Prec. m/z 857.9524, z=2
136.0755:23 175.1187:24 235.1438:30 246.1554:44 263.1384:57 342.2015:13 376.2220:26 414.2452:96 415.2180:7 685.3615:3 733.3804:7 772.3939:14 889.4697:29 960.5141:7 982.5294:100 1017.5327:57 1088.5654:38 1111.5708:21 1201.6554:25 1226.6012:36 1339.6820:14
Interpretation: VYLLDEPISGVDPAAR (confident)
Mods: none
Theoretical neutral mass: 1713.8938 Da
Mass error: -2.0 ppm
Share of listed intensity explained: 76%
Cleavages seen: 10 of 15
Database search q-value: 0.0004
Order not shown by the fragments: V1-Y2, P7-I8, G10-D12, P13-A14
Fragment annotation: 136.0755 = immonium Y, 175.1187 = y1, 235.1438 = a2, 246.1554 = y2, 263.1384 = b2, 342.2015 = int LLD, 376.2220 = b3, 414.2452 = y4, 685.3615 = y7, 733.3804 = b6, 772.3939 = y8, 982.5294 = y10, 1111.5708 = y11, 1226.6012 = y12, 1339.6820 = y13

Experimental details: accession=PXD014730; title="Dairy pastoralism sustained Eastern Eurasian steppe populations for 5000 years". The sample: organism: Homo sapiens (ancient); material: dental calculus; extract: demineralized, SP3 protein extraction. For digestion, trypsin was used. Run on Q Exactive.